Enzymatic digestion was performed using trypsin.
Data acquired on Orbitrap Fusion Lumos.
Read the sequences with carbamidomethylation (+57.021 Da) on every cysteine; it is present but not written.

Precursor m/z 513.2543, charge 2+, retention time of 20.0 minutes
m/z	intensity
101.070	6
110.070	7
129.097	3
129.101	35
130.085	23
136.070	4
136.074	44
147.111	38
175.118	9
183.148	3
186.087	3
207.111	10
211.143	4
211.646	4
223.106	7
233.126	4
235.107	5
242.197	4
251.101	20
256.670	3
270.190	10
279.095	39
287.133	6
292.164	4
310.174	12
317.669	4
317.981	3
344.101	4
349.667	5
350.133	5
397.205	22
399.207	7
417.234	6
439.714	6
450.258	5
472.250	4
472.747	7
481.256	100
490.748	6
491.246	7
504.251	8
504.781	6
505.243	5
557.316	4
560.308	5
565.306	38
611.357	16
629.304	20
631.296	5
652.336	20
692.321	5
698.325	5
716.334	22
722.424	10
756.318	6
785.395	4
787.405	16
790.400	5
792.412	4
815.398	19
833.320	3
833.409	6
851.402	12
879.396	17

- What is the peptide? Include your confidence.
    RLPM(ox)DSYK: confident, 98%

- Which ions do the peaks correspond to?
  147.111	y1 +K
310.174	y2 +Y
397.205	y3 +S
756.318	y6 +PM(ox)D
270.190	b2 +RL
629.304	b5 +PM(ox)D
716.334	b6 +S
879.396	b7 +Y
129.101	y1-H2O
130.085	y1-NH3
292.164	y2-H2O
692.321	y6-CH4SO
565.306	b5-CH4SO
652.336	b6-CH4SO
698.325	b6-H2O
349.667	b6-H2O²⁺
815.398	b7-CH4SO
242.197	a2
851.402	a7
481.256	parent-CH4SO²⁺
504.251	parent-H2O²⁺
136.074	imm. Y

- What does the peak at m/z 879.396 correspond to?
  The m/z 879.396 peak is b7, meaning the first 7 residues (RLPMDSY), charge 1+.

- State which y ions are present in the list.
  y1, y2, y3 and y6.